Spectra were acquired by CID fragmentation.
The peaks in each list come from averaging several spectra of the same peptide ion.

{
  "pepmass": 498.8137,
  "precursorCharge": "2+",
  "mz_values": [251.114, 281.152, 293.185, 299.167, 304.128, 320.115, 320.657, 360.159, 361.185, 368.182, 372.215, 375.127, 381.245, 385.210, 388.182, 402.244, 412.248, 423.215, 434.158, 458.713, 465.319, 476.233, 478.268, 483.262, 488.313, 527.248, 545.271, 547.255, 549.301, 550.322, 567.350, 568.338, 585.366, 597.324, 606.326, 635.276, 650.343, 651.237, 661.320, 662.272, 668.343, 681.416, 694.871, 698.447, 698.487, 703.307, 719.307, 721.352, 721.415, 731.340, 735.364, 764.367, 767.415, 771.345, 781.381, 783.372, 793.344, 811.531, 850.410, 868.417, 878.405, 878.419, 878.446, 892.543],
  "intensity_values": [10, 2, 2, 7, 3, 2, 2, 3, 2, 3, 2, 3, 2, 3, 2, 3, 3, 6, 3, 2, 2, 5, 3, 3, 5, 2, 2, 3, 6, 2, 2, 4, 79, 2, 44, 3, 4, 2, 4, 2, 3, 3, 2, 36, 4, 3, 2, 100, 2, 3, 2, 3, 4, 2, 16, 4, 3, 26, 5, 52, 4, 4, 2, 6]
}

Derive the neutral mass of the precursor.
The value is 995.613 Da, the product of (m/z − 1.00728) and 2.

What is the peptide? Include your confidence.
NALLPVTLR [99%]

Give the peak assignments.
281.152: b3-H2O | 293.185: y5(2+) | 299.167: b3 | 372.215: y3-NH3 | 412.248: b4 | 488.313: y4 | 567.350: y5-H2O | 568.338: y5-NH3 | 585.366: y5 | 681.416: y6-NH3 | 698.447: y6 | 811.531: y7